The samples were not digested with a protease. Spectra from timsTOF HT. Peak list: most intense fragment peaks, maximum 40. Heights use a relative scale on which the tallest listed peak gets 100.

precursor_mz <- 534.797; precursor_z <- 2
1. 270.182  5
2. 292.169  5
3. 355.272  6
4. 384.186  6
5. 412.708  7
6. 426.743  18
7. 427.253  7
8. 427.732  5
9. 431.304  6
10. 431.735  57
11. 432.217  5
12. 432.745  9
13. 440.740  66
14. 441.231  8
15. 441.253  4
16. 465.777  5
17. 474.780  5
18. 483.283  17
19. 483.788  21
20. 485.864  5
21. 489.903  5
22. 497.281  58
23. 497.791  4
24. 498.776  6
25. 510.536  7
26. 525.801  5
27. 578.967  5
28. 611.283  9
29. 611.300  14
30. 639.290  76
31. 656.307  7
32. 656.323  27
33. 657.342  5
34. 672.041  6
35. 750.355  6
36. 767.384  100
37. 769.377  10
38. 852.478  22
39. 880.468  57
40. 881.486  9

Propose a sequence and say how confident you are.
GRDFYKILG, probability 0.98

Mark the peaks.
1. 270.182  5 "none"
2. 292.169  5 "none"
3. 355.272  6 "int. KIL"
4. 384.186  6 "none"
5. 412.708  7 "none"
6. 426.743  18 "none"
7. 427.253  7 "none"
8. 427.732  5 "none"
9. 431.304  6 "none"
10. 431.735  57 "b7-H2O++"
11. 432.217  5 "none"
12. 432.745  9 "none"
13. 440.740  66 "b7++"
14. 441.231  8 "none"
15. 441.253  4 "none"
16. 465.777  5 "none"
17. 474.780  5 "none"
18. 483.283  17 "none"
19. 483.788  21 "none"
20. 485.864  5 "none"
21. 489.903  5 "none"
22. 497.281  58 "b8++"
23. 497.791  4 "none"
24. 498.776  6 "none"
25. 510.536  7 "none"
26. 525.801  5 "none"
27. 578.967  5 "none"
28. 611.283  9 "none"
29. 611.300  14 "none"
30. 639.290  76 "b5"
31. 656.307  7 "none"
32. 656.323  27 "none"
33. 657.342  5 "none"
34. 672.041  6 "none"
35. 750.355  6 "b6-NH3"
36. 767.384  100 "b6"
37. 769.377  10 "none"
38. 852.478  22 "a7"
39. 880.468  57 "b7"
40. 881.486  9 "none"

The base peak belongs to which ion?
The peak at m/z 767.384 is assigned to b6, which represents the first 6 residues (GRDFYK), charge 1+.

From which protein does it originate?
DnaJ homolog subfamily B member 11 (Dnajb11, Q99KV1), residues 23 to 31.